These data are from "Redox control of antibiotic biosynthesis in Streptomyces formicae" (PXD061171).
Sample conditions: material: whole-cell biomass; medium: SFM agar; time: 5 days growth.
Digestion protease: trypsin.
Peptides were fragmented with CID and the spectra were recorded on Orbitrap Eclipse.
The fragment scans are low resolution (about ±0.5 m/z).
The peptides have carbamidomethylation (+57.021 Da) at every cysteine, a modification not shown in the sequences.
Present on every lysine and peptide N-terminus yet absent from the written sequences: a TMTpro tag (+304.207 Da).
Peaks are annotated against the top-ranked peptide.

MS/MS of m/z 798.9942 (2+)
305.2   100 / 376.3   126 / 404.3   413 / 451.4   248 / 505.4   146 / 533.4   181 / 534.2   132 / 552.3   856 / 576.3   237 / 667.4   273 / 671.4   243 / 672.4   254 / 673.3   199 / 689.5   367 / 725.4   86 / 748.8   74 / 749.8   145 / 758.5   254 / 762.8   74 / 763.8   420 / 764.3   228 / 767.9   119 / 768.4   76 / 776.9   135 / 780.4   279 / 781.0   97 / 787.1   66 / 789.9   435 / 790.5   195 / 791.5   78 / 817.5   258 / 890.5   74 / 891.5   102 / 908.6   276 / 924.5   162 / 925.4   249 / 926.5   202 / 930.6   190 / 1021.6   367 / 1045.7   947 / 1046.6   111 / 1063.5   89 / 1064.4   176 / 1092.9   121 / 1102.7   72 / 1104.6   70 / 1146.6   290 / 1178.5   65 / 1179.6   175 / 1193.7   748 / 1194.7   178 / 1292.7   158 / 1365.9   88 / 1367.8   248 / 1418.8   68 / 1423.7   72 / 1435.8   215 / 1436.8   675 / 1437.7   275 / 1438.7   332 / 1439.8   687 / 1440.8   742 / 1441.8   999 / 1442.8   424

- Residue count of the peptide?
  The peptide has 9 residues.

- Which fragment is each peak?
  y1 451.4
y2 552.3
y3 667.4
y4 780.4
y5 908.6
y6 1021.6
y8 1193.7
b1 404.3
b2 505.4
b3 576.3
b4 689.5
b5 817.5
b6 930.6
b7 1045.7
b8 1146.6
y5-H2O 890.5
y5-NH3 891.5
b4-H2O 671.4
a1 376.3
parent-H2O^2 789.9
b7 M+1 1046.6
y8 M+1 1194.7

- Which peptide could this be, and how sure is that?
  VTALQLDTK (99%)